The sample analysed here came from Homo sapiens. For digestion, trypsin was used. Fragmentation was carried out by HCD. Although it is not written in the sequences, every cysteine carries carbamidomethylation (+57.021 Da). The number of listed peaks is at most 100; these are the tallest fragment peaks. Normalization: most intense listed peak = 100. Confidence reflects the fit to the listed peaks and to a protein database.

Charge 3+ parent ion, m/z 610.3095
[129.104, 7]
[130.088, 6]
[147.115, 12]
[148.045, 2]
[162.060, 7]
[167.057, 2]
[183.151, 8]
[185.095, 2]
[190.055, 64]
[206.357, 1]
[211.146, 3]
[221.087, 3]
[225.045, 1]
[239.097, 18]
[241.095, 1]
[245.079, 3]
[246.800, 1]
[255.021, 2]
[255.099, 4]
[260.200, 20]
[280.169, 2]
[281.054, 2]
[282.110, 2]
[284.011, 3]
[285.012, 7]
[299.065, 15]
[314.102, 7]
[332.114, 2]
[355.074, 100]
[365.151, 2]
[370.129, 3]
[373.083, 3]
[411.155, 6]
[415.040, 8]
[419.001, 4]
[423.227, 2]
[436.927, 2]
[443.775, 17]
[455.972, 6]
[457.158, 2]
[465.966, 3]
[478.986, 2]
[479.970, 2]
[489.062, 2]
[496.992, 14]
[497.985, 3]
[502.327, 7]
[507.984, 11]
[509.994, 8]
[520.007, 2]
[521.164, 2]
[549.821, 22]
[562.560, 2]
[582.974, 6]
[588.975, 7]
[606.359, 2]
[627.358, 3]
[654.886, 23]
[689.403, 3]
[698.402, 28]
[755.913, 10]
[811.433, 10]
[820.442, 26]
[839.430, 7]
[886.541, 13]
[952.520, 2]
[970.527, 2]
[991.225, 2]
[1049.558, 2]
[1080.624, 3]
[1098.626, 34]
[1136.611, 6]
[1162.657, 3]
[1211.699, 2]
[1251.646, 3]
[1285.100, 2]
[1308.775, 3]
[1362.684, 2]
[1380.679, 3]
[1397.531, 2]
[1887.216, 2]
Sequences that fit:
- [Acetyl]-M[Oxidation]EDSPLPDLRDIELK, probability 99%
Modifications: acetylation on the N-terminus and oxidation on M1; Mass error: +7.8 ppm; Share of listed intensity explained: 55%; Cleavages seen: 10 of 14; Observed mass: 1827.907 Da; Order not shown by the fragments: P7-D8, L9-D11, I12-E13
Annotation: 190.055 (b(1)) | 1098.626 (y(9)) | 698.402 (y(12)^2) | 820.442 (y(14)^2) | 654.886 (y(11)^2) | 549.821 (y(9)^2) | 260.200 (y(2)) | 443.775 (y(7)^2) | 886.541 (y(7)) | 147.115 (y(1)) | 755.913 (y(13)^2) | 811.433 (y(14)-H2O^2) | 183.151 (int(PL-CO)) | 162.060 (a(1)) | 314.102 (int(EDS-H2O)) | 129.104 (y(1)-H2O) | 588.975 (precursor-CH4SO^3) | 502.327 (y(4)) | 130.088 (y(1)-NH3) | 255.099 (b(2)-CH4SO) | 1080.624 (y(9)-H2O) | 1308.775 (y(11)) | 370.129 (b(3)-CH4SO) | 689.403 (y(12)-H2O^2) | 211.146 (int(PL)) | 245.079 (int(ED)) | 185.095 (int(SP)) | 457.158 (b(4)-CH4SO) | 332.114 (int(EDS)) | 423.227 (int(PLPD)) | 1211.699 (y(10)) | 521.164 (b(4)) | 606.359 (y(10)^2)